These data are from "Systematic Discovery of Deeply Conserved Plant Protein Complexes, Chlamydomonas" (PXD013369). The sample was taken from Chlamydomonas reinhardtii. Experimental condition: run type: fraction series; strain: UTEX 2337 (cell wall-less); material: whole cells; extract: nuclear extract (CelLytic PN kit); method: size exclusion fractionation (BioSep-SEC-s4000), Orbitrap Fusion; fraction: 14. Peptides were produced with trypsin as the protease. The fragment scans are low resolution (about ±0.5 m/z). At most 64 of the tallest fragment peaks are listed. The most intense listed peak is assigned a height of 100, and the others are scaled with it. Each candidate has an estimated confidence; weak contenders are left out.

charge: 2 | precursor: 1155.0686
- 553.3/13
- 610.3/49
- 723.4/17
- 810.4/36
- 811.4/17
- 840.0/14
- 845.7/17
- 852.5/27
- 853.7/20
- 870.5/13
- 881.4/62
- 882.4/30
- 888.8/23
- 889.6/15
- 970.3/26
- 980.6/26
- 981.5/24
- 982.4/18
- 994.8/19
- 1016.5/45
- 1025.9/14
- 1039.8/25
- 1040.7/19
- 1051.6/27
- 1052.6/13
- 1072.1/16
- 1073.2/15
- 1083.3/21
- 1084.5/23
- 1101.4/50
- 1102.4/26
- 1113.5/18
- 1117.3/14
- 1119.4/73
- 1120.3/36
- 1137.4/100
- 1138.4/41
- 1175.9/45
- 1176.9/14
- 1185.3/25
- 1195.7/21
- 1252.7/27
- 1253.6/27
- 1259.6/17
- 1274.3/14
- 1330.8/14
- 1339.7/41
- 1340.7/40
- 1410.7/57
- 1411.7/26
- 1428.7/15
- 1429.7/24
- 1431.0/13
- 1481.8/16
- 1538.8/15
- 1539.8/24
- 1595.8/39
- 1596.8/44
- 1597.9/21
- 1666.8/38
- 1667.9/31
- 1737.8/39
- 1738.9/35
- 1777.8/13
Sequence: MVGGGAVAAGGAASGGSAVASLGGASYR (confident, 99%)
Elemental formula: C95H157N31O34S; Share of listed intensity explained: 45%; Cleavages seen: 16 of 27; Observed mass: 2308.123 Da; Stretches of unproven order: M1-V7, G16-S17, G24-R28
Ion assignments: y5 at 553.3 | y6 at 610.3 | y7 at 723.4 | y8 at 810.4 | y9 at 881.4 | y10 at 980.6 | y11 at 1051.6 | y13 at 1195.7 | y14 at 1252.7 | y15 at 1339.7 | y16 at 1410.7 | y17 at 1481.8 | y18 at 1538.8 | y19 at 1595.8 | y20 at 1666.8 | y21 at 1737.8 | b13 at 970.3 | b19 at 1428.7 | y8 iso1 at 811.4 | y9 iso1 at 882.4 | y11 iso1 at 1052.6 | y15 iso1 at 1340.7 | y16 iso1 at 1411.7 | y19 iso1 at 1596.8 | y20 iso1 at 1667.9 | y21 iso1 at 1738.9